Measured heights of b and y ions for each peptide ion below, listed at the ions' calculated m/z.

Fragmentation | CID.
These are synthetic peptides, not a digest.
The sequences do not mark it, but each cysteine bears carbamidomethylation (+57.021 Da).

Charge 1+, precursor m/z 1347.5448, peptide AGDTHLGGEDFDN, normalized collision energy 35
482.199	4	b5
595.283	28	b6
652.305	5	b7
709.326	3	b8
753.269	4	y7
838.369	19	b9
866.353	10	y8
953.396	37	b10
1003.412	11	y9
1100.464	28	b11
1104.459	56	y10
1215.491	100	b12
1219.486	5	y11
1276.508	2	y12

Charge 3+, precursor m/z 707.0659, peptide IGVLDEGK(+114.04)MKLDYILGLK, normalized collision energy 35
270.181	6	b3
317.218	2	y3
383.265	2	b4
430.302	3	y4
498.292	3	b5
531.832	1	y9^2
543.386	1	y5
593.318	4	b10^2
597.352	2	y10^2
627.335	2	b6
649.860	3	b11^2
718.421	1	y11^2
746.931	8	y12^2
788.906	1	b13^2
811.453	30	y13^2
821.477	5	y7
868.966	87	y14^2
901.990	1	b15^2
926.494	100	b8
930.500	2	b16^2
934.561	9	y8
975.042	9	y16^2
987.042	2	b17^2
1003.553	15	y17^2
1057.535	3	b9

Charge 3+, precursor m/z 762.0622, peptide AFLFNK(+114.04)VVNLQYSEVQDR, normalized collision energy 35
219.113	2	b2
259.140	4	y4^2
290.146	7	y2
323.661	2	y5^2
332.197	13	b3
367.177	4	y6^2
418.204	22	y3
448.709	9	y7^2
467.761	5	b7^2
479.265	11	b4
512.738	13	y8^2
517.273	39	y4
569.280	24	y9^2
574.317	11	b9^2
593.308	8	b5
626.302	34	y10^2
630.859	50	b10^2
646.315	30	y5
694.888	24	b11^2
725.370	36	y12^2
733.348	100	y6
776.420	23	b12^2
819.936	10	b13^2
835.446	28	b6
846.439	18	y13^2
884.457	16	b14^2
896.411	91	y7
903.461	40	y14^2
933.991	9	b15^2
934.515	40	b7
976.995	39	y15^2
998.020	18	b16^2
1024.469	38	y8
1033.583	68	b8
1055.534	8	b17^2
1107.071	3	y17^2
1137.553	6	y9
1147.626	9	b9
1251.596	5	y10
1260.710	8	b10
1350.665	1	y11
1388.769	3	b11

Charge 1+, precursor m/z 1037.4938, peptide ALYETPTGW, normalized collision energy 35
363.166	2	y3
460.219	100	y4
561.267	22	y5
578.282	12	b5
675.335	2	b6
690.309	7	y6
776.383	7	b7
833.404	27	b8
853.373	17	y7

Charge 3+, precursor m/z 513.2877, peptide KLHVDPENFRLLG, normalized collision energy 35
189.123	2	y2
242.186	3	b2
297.174	19	b5^2
302.207	3	y3
303.192	4	y5^2
345.700	3	b6^2
360.214	6	y6^2
379.245	9	b3
410.222	45	b7^2
424.735	7	y7^2
458.309	17	y4
467.243	29	b8^2
473.261	100	y8^2
478.314	12	b4
530.775	5	y9^2
540.777	6	b9^2
580.309	4	y10^2
593.341	63	b5
605.377	16	y5
618.828	14	b10^2
648.838	8	y11^2
675.370	37	b11^2
690.393	2	b6
705.380	4	y12^2
719.420	35	y6
731.912	11	b12^2
819.436	6	b7
848.462	2	y7
945.515	6	y8

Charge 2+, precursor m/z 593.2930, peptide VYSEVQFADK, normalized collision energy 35
262.140	5	y2
263.139	25	b2
333.177	5	y3
350.171	4	b3
462.227	4	y8^2
479.214	6	b4
480.245	13	y4
543.759	7	y9^2
578.282	14	b5
608.304	15	y5
706.341	7	b6
707.372	15	y6
836.415	10	y7
853.409	3	b7
923.447	100	y8
924.446	33	b8
1039.473	5	b9
1086.510	3	y9

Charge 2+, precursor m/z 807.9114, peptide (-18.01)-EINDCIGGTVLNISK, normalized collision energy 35
234.145	6	y2
339.166	4	b3
347.229	8	y3
387.740	1	y7^2
444.761	4	y9^2
454.193	19	b4
461.272	40	y4
501.303	2	y10^2
574.356	35	y5
581.318	2	y11^2
614.224	20	b5
638.832	8	y12^2
673.424	100	y6
695.853	16	y13^2
727.308	20	b6
752.395	8	y14^2
774.472	9	y7
784.329	23	b7
831.493	21	y8
841.351	6	b8
888.515	97	y9
942.399	15	b9
1001.599	19	y10
1041.467	8	b10
1154.551	20	b11
1161.630	3	y11
1268.594	3	b12
1276.657	3	y12
1381.678	29	b13
1468.710	7	b14

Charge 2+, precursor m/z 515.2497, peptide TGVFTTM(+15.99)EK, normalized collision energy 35
159.076	4	b2
258.145	22	b3
276.155	1	y2
386.681	3	y6^2
405.213	9	b4
423.191	6	y3
436.215	18	y7^2
464.726	5	y8^2
506.261	43	b5
524.238	11	y4
607.309	2	b6
625.286	38	y5
754.344	6	b7
772.355	100	y6
871.423	9	y7
883.387	2	b8
928.444	2	y8

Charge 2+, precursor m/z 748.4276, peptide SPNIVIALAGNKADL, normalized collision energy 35
247.129	3	y2
412.219	6	b4
446.261	1	y4
511.287	7	b5
560.304	4	y5
589.848	6	b12^2
599.364	2	y12^2
617.325	25	y6
624.372	10	b6
625.367	13	b13^2
656.385	3	y13^2
682.880	100	b14^2
688.362	16	y7
695.409	15	b7
704.912	11	y14^2
801.446	8	y8
808.493	12	b8
872.484	13	y9
879.530	18	b9
936.551	4	b10
985.568	10	y10
1050.594	3	b11
1084.636	9	y11
1178.689	4	b12
1197.720	1	y12
1249.726	16	b13
1364.753	2	b14